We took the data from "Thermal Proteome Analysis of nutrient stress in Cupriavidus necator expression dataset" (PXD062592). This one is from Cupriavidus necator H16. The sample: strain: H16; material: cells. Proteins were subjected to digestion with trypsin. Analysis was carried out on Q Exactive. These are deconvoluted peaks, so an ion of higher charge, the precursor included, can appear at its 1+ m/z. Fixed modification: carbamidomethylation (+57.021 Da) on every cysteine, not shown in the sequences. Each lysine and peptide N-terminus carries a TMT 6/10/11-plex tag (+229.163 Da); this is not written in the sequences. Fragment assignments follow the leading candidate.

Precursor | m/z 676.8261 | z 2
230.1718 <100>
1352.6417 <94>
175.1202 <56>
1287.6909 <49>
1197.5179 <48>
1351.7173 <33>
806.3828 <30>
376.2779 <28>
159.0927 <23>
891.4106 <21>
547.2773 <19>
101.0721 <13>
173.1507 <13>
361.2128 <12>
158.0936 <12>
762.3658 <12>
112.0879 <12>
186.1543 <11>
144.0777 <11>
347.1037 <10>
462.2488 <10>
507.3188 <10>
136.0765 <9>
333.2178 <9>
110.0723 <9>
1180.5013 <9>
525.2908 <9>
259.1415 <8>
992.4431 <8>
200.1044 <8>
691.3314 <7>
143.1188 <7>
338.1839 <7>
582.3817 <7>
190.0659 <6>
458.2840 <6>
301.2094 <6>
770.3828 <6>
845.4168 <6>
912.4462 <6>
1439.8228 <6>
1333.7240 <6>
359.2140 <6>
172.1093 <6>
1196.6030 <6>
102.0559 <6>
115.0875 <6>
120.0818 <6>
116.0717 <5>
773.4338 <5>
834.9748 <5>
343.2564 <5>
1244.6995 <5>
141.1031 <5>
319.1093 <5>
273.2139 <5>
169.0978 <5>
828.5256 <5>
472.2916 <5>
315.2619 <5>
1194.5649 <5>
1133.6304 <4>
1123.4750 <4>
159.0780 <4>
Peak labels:
| m/z | ion |
|---|---|
| 175.1202 | y1 |
| 462.2488 | y3 |
| 806.3828 | y7 |
| 992.4431 | y9 |
| 361.2128 | b1 |
| 547.2773 | b3 |
| 691.3314 | b5 |
| 762.3658 | b6 |
| 891.4106 | b7 |
| 158.0936 | y1-NH3 |
| 259.1415 | y2-NH3 |
| 333.2178 | a1 |
| 102.0559 | imm(E) |
| 112.0879 | imm(R-NH3) |
| 159.0927 | imm(W) |
| 230.1718 | whole tag |
Suggested sequence: MADGSAEWTR (confident, 99%)
Formula: C54[13C]4H90N15[15N]O19S
Calculated mass: 1351.6393 Da
Precursor error: -1.3 ppm
Intensity explained: 39%
Bonds covered: 6 of 9
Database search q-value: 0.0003
Source protein: Glutathione-dependent peroxiredoxin (H16_A3267, Q0K6N0)
Precursor neutral mass: 1351.638 Da
Peptide ends: one end was not made by the enzyme